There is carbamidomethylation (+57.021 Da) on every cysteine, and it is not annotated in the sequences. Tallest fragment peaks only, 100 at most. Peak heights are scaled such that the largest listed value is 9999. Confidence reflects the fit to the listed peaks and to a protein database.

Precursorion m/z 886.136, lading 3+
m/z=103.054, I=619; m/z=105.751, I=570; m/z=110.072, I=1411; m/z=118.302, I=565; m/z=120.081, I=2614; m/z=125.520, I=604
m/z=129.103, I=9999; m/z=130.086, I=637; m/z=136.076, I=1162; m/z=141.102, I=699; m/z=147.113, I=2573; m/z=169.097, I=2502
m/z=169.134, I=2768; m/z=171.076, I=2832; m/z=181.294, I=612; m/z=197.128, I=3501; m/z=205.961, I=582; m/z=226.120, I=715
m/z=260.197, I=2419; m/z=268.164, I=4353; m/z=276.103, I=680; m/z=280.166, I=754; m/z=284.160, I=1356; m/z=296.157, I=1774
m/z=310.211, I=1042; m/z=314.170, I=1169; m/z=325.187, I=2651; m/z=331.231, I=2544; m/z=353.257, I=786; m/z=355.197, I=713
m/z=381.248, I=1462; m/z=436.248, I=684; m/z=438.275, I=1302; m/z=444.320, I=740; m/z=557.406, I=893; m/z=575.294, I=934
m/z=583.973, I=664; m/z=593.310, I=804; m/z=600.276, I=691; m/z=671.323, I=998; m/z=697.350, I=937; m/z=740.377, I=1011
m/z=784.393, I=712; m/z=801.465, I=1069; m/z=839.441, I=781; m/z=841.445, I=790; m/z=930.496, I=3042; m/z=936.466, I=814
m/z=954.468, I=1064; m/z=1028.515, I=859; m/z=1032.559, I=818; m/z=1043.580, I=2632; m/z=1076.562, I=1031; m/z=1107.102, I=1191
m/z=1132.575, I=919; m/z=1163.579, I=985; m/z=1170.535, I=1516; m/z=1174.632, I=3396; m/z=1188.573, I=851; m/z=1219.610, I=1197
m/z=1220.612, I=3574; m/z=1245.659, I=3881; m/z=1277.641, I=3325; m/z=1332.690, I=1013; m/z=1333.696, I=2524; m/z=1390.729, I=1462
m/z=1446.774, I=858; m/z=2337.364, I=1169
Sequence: [Acetyl]-AGIATHFVDSEKLAMLEEDLLALK - very likely, 85%; else none of these - long shot, 15%
Elemental formula: C119H194N28O38S
Theoretical neutral mass: 2655.3830 Da
Explained intensity: 49%
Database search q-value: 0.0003
Protein match: 3-hydroxyisobutyryl-CoA hydrolase, mitochondrial (HIBCH, Q6NVY1)
Protein positions: 210-233
Species: Homo sapiens
Order taken from the database: A1-G2, T5-H6, S10-E11, K12-L13, E18-D19
Matched peaks:
y1: 147.113
y2: 260.197
y3: 331.231
y4: 444.320
y5: 557.406
y7: 801.465
y8: 930.496
y9: 1043.580
y10: 1174.632
y11: 1245.659
y18++: 1032.559
b2: 171.076
b3: 284.160
b4: 355.197
b6: 593.310
b7: 740.377
b8: 839.441
b9: 954.468
b11: 1170.535
b21++: 1163.579
y1-H2O: 129.103
y1-NH3: 130.086
b6-H2O: 575.294
b9-H2O: 936.466
b13-H2O++: 697.350
imm(H): 110.072
imm(F): 120.081

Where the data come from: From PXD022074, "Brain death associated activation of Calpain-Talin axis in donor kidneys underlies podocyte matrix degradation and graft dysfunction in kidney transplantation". Sample origin: Homo sapiens. Experimental condition: run type: fraction series; material: kidney cortex biopsy, pooled; fraction: gel slice 16. Protease: trypsin. Mass spectrometer used: Q Exactive HF.